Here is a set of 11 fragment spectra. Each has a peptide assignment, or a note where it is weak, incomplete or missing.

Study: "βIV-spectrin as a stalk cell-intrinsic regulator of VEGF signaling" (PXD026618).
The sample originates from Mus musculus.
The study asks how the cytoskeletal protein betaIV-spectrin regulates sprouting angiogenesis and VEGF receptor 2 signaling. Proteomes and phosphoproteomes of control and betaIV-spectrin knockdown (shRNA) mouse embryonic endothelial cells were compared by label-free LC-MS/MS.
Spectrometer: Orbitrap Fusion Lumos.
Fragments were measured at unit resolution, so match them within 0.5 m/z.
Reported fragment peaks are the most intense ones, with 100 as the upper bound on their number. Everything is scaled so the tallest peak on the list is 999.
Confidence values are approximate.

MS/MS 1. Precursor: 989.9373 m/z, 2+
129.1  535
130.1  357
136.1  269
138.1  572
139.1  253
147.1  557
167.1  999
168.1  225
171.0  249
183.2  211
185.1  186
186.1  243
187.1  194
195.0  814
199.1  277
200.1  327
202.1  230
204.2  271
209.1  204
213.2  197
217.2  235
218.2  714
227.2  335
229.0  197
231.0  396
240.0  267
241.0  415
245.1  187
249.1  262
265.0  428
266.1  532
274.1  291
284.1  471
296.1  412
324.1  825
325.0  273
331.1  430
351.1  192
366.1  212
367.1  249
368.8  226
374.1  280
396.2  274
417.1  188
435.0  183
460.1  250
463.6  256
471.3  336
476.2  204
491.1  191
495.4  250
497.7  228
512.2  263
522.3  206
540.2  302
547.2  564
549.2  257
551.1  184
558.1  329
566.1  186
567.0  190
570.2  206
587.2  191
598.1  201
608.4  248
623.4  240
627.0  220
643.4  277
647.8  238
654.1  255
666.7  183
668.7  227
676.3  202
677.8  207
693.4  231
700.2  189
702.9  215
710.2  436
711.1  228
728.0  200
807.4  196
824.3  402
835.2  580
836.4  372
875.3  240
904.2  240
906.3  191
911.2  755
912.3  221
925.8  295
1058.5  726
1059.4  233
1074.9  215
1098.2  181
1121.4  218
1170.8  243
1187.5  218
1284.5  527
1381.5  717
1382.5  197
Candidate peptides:
1) LSTEPS[+79.9663]PEFSNYSEIAK: 0.55
2) LS[+79.9663]TEPSPEFSNYSEIAK: 0.30
3) LST[+79.9663]EPSPEFSNYSEIAK: 0.10
These differ only in where the modification sits.
Source protein: Reticulon-4 (Rtn4, Q99P72)
Annotation for the leading candidate:
mz,ion
147.1,y1
218.2,y2
331.1,y3
460.1,y4
547.2,y5
710.2,y6
824.3,y7
911.2,y8
1058.5,y9
1187.5,y10
1284.5,y11
200.1,y2-H2O
284.1,b3-H2O
274.1,a3
136.1,Imm-Y
711.1,y6 13C
912.3,y8 13C
1059.4,y9 13C

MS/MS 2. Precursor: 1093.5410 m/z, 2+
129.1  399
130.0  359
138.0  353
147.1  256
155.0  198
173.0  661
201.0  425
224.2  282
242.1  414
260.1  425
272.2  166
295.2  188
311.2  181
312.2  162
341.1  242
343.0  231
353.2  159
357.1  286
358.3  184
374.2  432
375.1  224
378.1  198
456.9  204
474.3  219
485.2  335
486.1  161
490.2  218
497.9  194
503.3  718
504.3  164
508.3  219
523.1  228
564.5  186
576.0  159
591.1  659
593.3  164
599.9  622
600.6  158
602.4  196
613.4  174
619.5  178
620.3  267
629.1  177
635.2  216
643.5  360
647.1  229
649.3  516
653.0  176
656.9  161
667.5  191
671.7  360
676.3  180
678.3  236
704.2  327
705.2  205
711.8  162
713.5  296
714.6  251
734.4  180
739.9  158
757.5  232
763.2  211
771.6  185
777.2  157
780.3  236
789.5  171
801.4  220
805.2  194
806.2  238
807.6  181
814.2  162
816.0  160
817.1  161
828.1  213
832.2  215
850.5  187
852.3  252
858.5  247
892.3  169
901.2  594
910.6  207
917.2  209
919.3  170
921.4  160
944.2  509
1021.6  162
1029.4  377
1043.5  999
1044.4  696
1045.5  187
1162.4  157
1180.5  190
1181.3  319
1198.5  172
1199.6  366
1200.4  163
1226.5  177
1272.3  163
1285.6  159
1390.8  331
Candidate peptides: none found

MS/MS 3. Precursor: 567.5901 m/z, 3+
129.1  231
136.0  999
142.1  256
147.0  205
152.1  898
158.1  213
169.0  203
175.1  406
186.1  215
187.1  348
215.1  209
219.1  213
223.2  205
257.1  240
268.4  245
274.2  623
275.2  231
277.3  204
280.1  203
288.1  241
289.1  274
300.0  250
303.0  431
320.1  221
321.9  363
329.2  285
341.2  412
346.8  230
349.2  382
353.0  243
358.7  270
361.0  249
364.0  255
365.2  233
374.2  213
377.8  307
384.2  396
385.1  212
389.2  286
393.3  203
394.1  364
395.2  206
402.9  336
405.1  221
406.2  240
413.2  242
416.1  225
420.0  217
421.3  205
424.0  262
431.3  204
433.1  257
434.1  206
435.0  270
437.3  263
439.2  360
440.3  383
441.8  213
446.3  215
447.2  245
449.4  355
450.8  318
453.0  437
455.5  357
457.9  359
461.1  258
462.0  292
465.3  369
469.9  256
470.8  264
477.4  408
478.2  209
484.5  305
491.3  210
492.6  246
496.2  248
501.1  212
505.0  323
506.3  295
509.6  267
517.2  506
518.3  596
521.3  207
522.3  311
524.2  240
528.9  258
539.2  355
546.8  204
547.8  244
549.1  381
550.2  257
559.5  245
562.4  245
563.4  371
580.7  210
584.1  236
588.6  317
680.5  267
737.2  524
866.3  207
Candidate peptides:
1) TLS[+79.9663]PTPSAEGYQDVR: 0.55
2) TLSPT[+79.9663]PSAEGYQDVR: 0.30
3) TLSPTPS[+79.9663]AEGYQDVR: 0.10
These differ only in where the modification sits.
Source protein: Actin-binding LIM protein 1 (Ablim1, Q8K4G5)
Annotation for the leading candidate:
mz,ion
175.1,y1
274.2,y2
389.2,y3
517.2,y4
680.5,y5
737.2,y6
215.1,b2
187.1,a2
866.3,y7 or b9-H3PO4
136.0,Imm-Y

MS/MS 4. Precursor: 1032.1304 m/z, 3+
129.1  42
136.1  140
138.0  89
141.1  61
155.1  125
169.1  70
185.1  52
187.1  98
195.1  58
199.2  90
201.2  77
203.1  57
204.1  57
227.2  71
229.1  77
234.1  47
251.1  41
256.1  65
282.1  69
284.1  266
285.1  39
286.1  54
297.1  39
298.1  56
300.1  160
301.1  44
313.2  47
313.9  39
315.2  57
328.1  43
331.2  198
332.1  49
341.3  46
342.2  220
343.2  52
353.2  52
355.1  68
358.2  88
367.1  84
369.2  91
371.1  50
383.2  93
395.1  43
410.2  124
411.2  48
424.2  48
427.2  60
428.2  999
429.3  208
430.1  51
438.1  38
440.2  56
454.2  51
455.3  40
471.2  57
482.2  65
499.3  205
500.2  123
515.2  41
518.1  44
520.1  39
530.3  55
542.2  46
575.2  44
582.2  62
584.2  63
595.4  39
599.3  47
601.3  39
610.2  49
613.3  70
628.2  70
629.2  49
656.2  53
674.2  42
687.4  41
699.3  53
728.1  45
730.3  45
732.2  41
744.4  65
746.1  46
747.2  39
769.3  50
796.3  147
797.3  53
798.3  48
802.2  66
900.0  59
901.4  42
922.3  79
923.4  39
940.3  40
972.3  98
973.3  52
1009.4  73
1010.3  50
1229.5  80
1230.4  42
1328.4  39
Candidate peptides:
1) LIDLEDSADVGEQPGEVGYS[+79.9663]GSPAEAPPSK: 0.60
2) LIDLEDSADVGEQPGEVGYSGS[+79.9663]PAEAPPSK: 0.35
These differ only in where the modification sits.
Source protein: RalBP1-associated Eps domain-containing protein 1 (Reps1, O54916)
Annotation for the leading candidate:
mz,ion
234.1,y2
331.2,y3
428.2,y4
499.3,y5
796.3,y8
227.2,b2
342.2,b3
584.2,b5
972.3,b9
313.2,y3-H2O
410.2,y4-H2O
482.2,y5-NH3
1009.4,y11-H3PO4
199.2,a2
136.1,Imm-Y
429.3,y4 13C
797.3,y8 13C
973.3,b9 13C
1010.3,y11-H3PO4 13C

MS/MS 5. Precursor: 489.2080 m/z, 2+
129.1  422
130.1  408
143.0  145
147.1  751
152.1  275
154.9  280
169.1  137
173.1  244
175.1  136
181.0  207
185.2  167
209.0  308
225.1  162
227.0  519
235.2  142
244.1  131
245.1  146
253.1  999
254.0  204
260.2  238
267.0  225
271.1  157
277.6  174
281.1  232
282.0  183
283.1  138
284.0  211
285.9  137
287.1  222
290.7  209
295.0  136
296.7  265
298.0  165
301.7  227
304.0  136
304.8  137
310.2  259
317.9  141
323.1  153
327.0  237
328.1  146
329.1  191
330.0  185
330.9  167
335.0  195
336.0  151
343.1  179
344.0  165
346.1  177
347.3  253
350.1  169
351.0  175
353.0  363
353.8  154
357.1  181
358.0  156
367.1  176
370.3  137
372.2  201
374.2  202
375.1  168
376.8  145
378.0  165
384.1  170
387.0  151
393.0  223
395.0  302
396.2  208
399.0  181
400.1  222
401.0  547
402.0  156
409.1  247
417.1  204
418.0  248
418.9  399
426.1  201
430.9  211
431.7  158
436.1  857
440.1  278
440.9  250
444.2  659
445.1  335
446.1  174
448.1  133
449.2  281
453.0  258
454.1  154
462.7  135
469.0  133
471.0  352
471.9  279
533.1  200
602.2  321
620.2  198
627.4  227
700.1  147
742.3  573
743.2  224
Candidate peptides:
1) HDGGS[+79.9663]PSIK: 0.95
Monoisotopic mass: 976.4015 Da
Error: -0.1 ppm
Cleavages seen: 5 of 8
Source protein: Mediator of RNA polymerase II transcription subunit 1 (Med1, Q925J9)
Residues the ladder does not order: H1-D2, G3-S5
Annotation:
mz,ion
147.1,y1
260.2,y2
347.3,y3
444.2,y4
253.1,b2
129.1,y1-H2O
627.4,y7-H3PO4
742.3,y8-H3PO4
436.1,b5-H3PO4
620.2,b7-H3PO4
700.1,b7-H2O
225.1,a2
743.2,y8-H3PO4 13C

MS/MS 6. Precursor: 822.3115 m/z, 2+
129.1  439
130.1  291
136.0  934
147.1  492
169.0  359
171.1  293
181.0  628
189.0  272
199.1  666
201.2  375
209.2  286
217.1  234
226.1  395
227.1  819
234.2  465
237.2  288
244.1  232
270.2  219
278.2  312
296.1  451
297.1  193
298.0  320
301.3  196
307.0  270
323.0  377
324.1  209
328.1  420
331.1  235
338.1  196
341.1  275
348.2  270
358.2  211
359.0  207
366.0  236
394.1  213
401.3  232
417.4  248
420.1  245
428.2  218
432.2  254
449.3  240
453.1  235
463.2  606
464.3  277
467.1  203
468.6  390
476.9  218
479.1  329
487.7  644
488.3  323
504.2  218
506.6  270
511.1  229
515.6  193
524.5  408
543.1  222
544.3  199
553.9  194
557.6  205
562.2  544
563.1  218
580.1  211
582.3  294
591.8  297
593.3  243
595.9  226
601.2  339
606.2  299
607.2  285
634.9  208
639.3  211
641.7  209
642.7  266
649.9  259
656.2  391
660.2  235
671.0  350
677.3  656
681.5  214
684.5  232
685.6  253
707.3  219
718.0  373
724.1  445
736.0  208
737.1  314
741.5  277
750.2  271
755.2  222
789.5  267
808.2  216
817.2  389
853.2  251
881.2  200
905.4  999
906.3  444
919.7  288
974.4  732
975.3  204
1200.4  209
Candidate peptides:
1) ESEPES[+79.9663]PMDVDNSK: 0.95
Monoisotopic mass: 1642.6070 Da
Error: +0.9 ppm
Cleavages seen: 10 of 13
Source protein: Poly(ADP-ribose) glycohydrolase (Parg, O88622)
Residues the ladder does not order: E1-S2, P4-S6
Annotation:
mz,ion
147.1,y1
234.2,y2
348.2,y3
463.2,y4
562.2,y5
677.3,y6
808.2,y7
905.4,y8
649.9,y11 2+
217.1,b2
129.1,y1-H2O
660.2,y6-NH3
974.4,y9-H3PO4
487.7,y9-H3PO4 2+
199.1,b2-H2O
328.1,b3-H2O
189.0,a2
563.1,y5 13C
906.3,y8 13C
975.3,y9-H3PO4 13C

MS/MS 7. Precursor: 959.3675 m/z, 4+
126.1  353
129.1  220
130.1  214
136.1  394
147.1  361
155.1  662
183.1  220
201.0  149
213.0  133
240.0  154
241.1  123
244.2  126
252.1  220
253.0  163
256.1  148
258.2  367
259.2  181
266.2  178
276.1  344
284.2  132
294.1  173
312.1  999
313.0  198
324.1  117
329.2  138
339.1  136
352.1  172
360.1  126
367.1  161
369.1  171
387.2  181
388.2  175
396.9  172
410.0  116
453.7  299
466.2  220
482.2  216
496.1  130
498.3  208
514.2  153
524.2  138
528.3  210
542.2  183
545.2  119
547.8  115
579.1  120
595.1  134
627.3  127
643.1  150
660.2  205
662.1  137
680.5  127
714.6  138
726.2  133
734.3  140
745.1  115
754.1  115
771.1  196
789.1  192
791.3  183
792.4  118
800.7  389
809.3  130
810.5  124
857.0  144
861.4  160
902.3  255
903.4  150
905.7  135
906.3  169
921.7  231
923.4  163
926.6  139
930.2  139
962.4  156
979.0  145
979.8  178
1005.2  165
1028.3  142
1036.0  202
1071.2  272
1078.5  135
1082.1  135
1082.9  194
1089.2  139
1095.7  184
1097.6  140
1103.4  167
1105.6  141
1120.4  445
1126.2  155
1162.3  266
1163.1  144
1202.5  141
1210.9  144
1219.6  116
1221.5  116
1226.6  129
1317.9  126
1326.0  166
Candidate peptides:
1) S[+79.9663]LEETLHNVDLS[+79.9663]S[+79.9663]DDELPRDEEALEDS[+79.9663]AEEK: 0.90
2) SLEET[+79.9663]LHNVDLS[+79.9663]S[+79.9663]DDELPRDEEALEDS[+79.9663]AEEK: 0.10
These differ only in where the modification sits.
Monoisotopic mass: 3833.4408 Da
Error: +0.0 ppm
Cleavages seen: 6 of 30
Source protein: Caveolae-associated protein 2 (Cavin2, Q63918)
Residues the ladder does not order: S1-E3, E4-V9, D10-E22, A23-D26, S27-E29
Annotation for the leading candidate:
mz,ion
147.1,y1
276.1,y2
643.1,y5
1071.2,y9
410.0,b3
1103.4,b9
258.2,y2-H2O
545.2,y5-H3PO4
660.2,y6-H3PO4
902.3,y8-H3PO4
183.1,b2-H3PO4
312.1,b3-H3PO4
542.2,b5-H3PO4
396.9,b7-H3PO4 2+
453.7,b8-H3PO4 2+
800.7,y13 2+ or y14-H3PO4 2+
906.3,b8-H3PO4 or y15 2+
1028.3,y17 2+ or y25 3+
903.4,y8-H3PO4 13C

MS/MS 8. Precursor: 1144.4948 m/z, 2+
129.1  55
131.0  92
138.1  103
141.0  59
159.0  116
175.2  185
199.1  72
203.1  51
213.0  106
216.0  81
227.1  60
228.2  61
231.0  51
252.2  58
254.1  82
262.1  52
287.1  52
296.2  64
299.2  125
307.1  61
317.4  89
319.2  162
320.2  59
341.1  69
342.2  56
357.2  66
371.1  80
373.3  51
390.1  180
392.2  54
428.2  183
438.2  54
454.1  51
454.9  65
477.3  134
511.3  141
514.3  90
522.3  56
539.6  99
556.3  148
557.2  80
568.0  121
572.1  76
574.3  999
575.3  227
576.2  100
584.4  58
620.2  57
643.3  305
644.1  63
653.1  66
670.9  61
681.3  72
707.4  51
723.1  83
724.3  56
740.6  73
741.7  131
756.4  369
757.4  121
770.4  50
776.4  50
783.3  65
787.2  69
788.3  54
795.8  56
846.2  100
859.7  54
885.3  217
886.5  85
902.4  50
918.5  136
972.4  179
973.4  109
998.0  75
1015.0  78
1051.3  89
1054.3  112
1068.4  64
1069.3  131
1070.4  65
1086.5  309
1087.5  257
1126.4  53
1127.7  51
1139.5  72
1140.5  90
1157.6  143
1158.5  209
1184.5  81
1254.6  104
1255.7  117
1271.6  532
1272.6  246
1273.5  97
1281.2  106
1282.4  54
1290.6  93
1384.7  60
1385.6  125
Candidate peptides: not identified

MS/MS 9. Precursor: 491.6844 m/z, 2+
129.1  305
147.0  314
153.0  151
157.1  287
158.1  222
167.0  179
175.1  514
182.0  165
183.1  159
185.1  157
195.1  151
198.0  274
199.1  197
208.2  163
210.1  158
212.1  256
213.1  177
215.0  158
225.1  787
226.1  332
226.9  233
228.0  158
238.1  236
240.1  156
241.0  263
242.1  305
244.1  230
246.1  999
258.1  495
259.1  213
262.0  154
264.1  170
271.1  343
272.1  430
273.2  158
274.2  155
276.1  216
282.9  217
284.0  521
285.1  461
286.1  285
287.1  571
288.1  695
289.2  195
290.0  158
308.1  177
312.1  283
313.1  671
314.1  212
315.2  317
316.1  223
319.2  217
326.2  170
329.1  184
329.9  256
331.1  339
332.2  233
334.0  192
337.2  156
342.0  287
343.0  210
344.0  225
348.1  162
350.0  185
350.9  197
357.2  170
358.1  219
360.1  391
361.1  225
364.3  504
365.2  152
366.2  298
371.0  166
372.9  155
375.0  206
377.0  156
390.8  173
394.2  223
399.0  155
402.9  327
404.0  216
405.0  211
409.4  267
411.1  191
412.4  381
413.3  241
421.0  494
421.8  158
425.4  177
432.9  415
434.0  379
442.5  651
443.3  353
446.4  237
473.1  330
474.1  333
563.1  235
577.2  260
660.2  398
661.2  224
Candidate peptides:
1) SHT[+79.9663]SEDAR: 0.60
2) SHTS[+79.9663]EDAR: 0.35
These differ only in where the modification sits.
Source protein: Protein NDRG1 (Ndrg1, Q62433)
Annotation for the leading candidate:
mz,ion
175.1,y1
246.1,y2
577.2,y5
225.1,b2
660.2,y6-H3PO4
442.5,prec-H3PO4 2+
661.2,y6-H3PO4 13C

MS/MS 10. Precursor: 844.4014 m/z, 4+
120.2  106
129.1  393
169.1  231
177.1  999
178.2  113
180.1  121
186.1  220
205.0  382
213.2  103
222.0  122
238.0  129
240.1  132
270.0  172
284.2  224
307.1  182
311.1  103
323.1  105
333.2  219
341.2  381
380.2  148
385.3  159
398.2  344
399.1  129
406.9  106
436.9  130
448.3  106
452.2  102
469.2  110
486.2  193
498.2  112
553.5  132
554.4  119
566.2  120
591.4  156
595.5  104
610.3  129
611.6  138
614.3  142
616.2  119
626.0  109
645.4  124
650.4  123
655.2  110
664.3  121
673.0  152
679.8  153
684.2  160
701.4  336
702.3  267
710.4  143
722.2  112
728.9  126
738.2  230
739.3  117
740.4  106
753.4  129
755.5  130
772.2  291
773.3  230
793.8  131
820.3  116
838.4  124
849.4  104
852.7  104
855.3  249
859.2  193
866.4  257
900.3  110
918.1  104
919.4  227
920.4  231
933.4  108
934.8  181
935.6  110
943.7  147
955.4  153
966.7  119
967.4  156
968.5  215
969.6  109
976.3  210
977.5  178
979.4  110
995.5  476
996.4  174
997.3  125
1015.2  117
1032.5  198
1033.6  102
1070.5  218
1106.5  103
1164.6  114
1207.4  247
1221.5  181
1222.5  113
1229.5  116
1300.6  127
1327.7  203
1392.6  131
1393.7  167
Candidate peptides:
1) GFQPSRPTAQQEPDGKPASS[+79.9663]PVIM[+15.9949]ASQTTHK: 0.75
2) GFQPSRPTAQQEPDGKPAS[+79.9663]SPVIM[+15.9949]ASQTTHK: 0.20
These differ only in where the modification sits.
Source protein: Coatomer subunit beta' (Copb2, O55029)
Annotation for the leading candidate:
mz,ion
284.2,y2
385.3,y3
486.2,y4
614.3,y5
701.4,y6
919.4,y8
1032.5,y9
205.0,b2
333.2,b3
1070.5,b10
1327.7,b12
664.3,b12 2+
129.1,y1-H2O
177.1,a2
820.3,prec-H3PO4 4+
120.2,Imm-F
1033.6,y9 13C

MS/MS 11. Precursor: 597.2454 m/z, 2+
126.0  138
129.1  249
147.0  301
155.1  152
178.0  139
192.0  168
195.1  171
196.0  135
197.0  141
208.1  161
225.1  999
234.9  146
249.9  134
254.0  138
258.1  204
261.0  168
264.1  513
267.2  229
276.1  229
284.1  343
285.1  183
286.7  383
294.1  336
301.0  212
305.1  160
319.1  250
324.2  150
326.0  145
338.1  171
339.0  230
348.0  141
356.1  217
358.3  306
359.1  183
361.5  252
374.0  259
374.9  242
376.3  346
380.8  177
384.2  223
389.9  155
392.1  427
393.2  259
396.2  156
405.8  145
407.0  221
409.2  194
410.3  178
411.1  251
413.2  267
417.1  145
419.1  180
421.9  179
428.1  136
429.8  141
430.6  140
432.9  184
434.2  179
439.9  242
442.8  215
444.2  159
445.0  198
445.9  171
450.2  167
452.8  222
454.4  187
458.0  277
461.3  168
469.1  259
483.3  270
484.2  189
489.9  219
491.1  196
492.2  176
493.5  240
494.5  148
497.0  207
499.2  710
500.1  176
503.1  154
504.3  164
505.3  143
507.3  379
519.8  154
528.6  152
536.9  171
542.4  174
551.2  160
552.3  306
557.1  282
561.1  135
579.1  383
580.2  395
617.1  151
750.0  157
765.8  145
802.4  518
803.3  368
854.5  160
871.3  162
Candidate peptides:
1) SHS[+79.9663]PPTDGTSK: 0.98
Monoisotopic mass: 1192.4761 Da
Error: +0.1 ppm
Cleavages seen: 4 of 10
Source protein: Poly(A) polymerase gamma (Papolg, Q6PCL9)
Residues the ladder does not order: S1-H2, P4-T6, D7-S10
Annotation:
mz,ion
147.0,y1
507.3,y5
802.4,y8
225.1,b2
129.1,y1-H2O
294.1,b3-H3PO4
374.0,b3-H2O
197.0,a2
392.1,b3 or y4